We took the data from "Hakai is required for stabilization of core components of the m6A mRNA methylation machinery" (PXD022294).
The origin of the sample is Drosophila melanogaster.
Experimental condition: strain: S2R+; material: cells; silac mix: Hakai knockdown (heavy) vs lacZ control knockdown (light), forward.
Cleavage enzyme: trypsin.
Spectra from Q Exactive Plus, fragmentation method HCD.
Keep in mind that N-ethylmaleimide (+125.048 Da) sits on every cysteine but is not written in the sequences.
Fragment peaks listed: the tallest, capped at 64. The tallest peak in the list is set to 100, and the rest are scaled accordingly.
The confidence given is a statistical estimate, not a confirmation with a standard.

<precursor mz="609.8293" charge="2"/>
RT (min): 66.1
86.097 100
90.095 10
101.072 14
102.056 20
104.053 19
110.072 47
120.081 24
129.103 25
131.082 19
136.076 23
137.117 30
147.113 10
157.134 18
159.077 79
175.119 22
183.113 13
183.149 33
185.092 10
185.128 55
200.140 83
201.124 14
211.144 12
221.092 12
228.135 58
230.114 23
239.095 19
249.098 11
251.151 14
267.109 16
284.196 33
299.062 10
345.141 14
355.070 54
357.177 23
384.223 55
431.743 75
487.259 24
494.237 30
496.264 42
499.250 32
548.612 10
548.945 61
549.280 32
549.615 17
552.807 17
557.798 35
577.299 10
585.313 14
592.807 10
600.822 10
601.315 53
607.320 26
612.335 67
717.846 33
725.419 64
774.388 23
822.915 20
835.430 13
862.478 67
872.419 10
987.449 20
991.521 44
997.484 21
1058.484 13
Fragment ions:
mz,ion
185.128,y1
384.223,y3
499.250,y4
612.335,y5
725.419,y6
862.478,y7
431.743,y7²⁺
991.521,y8
496.264,y8²⁺
552.807,y9²⁺
228.135,b2
357.177,b3
494.237,b4
607.320,b5
835.430,b7
487.259,y8-H2O²⁺
200.140,a2
600.822,prec-H2O²⁺
601.315,prec-NH3²⁺
249.098,internal EH-H2O
251.151,internal HL
267.109,internal EH
86.097,immonium L/I
101.072,immonium Q
102.056,immonium E
110.072,immonium H
Best match: NLEHLLDAQR[Label:13C(6)15N(4)] [firm]
Calculated mass: 1217.6392 Da
Share of listed intensity explained: 55%
Cleavages seen: 8 of 9
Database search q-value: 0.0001
Protein match: GH12023p (Dmel\CG10286, Q9VI15)
Position in protein: 319-328
Protein's organism: Drosophila melanogaster